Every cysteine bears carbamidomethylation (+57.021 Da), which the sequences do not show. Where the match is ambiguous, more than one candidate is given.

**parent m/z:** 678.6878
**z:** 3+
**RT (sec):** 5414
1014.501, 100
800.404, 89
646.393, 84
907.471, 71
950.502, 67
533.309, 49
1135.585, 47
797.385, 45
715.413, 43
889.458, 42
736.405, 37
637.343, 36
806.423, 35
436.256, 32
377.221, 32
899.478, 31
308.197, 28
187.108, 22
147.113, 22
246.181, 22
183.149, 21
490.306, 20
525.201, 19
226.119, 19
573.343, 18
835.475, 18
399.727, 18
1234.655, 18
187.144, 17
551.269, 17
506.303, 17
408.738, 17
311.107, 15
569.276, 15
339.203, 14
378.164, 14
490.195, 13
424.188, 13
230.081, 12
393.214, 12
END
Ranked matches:
* LPQPPICTIDVYM[+15.9949]IMVK: 0.50
* LPQPPICTIDVYMIM[+15.9949]VK: 0.40
* PLQPPICTIDVYM[+15.9949]IMVK: 0.10
Neutral mass: 2033.042 Da
Fragment annotation (first sequence):
147.113 → y1
183.149 → a2
226.119 → internal-PQ
246.181 → y2
308.197 → internal-PPI
311.107 → internal-YM[+15.9949]
339.203 → b3
377.221 → y3
378.164 → internal-DVY
424.188 → internal-YM[+15.9949]I
436.256 → b4
490.195 → internal-CTID
490.306 → y4
525.201 → internal-DVYM[+15.9949]
533.309 → b5
569.276 → internal-PPICT
573.343 → y5-64
637.343 → y5
646.393 → b6
736.405 → y6-64
800.404 → y6
806.423 → b7
835.475 → y7-64
889.458 → b8-18
899.478 → y7
907.471 → b8
950.502 → y8-64
1014.501 → y8
1135.585 → b10
1234.655 → b11

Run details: The sample comes from Homo sapiens. Affinity purification–mass spectrometry of EGFR was used to profile the phosphorylation, ubiquitination and interactome of wild-type and endocytosis-defective EGFR variants. Cells expressing each variant were left untreated or stimulated with EGF (at 37 °C or 4 °C) or the stress agent anisomycin, in triplicate, with parental cells as an immunoprecipitation background control. The sample: material: cells; genotype: EGFR S1039A; extract: EGFR immunoprecipitate; method: AP-MS, Q Exactive. Cleavage enzyme: trypsin. Peptides were fragmented with HCD.